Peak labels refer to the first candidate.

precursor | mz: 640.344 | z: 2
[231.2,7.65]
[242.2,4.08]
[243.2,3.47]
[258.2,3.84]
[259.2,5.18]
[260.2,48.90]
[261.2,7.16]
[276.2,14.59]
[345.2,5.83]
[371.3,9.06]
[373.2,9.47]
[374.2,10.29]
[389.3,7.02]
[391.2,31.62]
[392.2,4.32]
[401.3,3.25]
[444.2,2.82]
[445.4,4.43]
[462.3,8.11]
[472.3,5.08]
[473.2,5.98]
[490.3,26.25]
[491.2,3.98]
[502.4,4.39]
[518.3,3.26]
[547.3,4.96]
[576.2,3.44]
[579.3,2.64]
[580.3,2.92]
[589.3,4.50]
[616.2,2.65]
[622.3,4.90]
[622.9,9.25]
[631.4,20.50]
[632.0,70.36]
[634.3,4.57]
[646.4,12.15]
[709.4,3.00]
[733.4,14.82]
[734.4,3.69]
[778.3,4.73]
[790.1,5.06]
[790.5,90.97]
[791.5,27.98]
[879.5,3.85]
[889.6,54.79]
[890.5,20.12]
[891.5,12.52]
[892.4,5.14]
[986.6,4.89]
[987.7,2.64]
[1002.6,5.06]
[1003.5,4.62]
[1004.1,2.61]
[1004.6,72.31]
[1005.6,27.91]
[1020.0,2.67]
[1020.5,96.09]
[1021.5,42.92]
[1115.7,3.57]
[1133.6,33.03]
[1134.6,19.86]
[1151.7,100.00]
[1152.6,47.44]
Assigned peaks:
1151.7 y11
1020.5 b10
790.5 y8
1004.6 y10
889.6 y9
260.2 y2
1152.6 y11 13C
1021.5 b10 13C
1133.6 b11
391.2 b3
791.5 y8 13C
1005.6 y10 13C
490.3 b4
631.4 prec-H2O^2
890.5 y9 13C
733.4 y7
276.2 b2
891.5 b9
646.4 y6
374.2 b3-NH3
373.2 b3-H2O
371.3 y3-H2O
462.3 a4
389.3 y3
473.2 b4-NH3
259.2 b2-NH3
892.4 b9 13C
472.3 b4-H2O
1002.6 b10-H2O
547.3 b5
986.6 y10-H2O
778.3 b8
634.3 b6
589.3 y5
445.4 y9^2
502.4 y4
392.2 b3 13C
242.2 y2-H2O
491.2 b4 13C
258.2 b2-H2O
734.4 y7 13C
1115.7 b11-H2O
987.7 y10-H2O 13C
First choice: KFDVGSGSIELK
Certainty: 99%
Modifications: none
Monoisotopic mass: 1278.6820 Da
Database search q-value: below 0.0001
Protein: Uncharacterized protein (AB1Y20_017967, A0AB34JM48)
Residues: 255-266
Taxon: Prymnesium parvum
Residues whose order the peaks leave open: none

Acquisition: The origin of the sample is Prymnesium parvum. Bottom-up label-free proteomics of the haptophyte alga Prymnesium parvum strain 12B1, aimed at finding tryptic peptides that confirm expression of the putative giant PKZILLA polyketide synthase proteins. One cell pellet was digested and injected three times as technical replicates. Conditions of this sample: strain: 12B1; material: lyophilized cell pellet; extract: tryptic peptides (urea/SDS lysate). Digested with trypsin. Instrument: Orbitrap Fusion (fragmentation by CID). Low-resolution MS/MS; allow 0.5 m/z on fragment masses.